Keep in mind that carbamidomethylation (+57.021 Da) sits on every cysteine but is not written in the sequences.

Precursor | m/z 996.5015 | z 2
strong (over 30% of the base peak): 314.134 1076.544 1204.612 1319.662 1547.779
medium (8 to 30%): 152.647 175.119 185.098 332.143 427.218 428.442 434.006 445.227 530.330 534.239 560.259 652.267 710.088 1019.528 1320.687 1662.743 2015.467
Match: (ac)-TSTLDLDKGCTVEELLR (99%)
Mods: acetylation on the N-terminus
Elemental formula: C83H142N22O32S
Precursor mass error: +0.2 ppm
Explained intensity: 76%
Bonds covered: 9 of 16
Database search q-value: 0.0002
Protein match: RAS guanyl-releasing protein 2 (Rasgrp2, Q9QUG9)
Position in protein: 2-18
Organism: Mus musculus
Observed mass: 1990.988 Da
Stretches of unproven order: T1-T3, C10-E13, E14-L16
Annotation: y1 at 175.12; b3-H2O at 314.13; b3 at 332.14; b4-H2O at 427.22; b4 at 445.23; y4 at 530.33; b5 at 560.26; y8 at 1019.53; y9 at 1076.54; y10 at 1204.61; y11 at 1319.66; y13 at 1547.78

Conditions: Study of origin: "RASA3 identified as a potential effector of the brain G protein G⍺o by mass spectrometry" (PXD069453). The analysed material came from Mus musculus. Conditions of this sample: material: whole brain lysate immunoprecipitate; treatment: anti-Gαo IP, GTPγS; dose: 100 µM nucleotide; extract: gel plug in-gel tryptic digest. Peptides were produced with trypsin as the protease. Fragment spectra were generated by HCD and measured on Q Exactive Plus.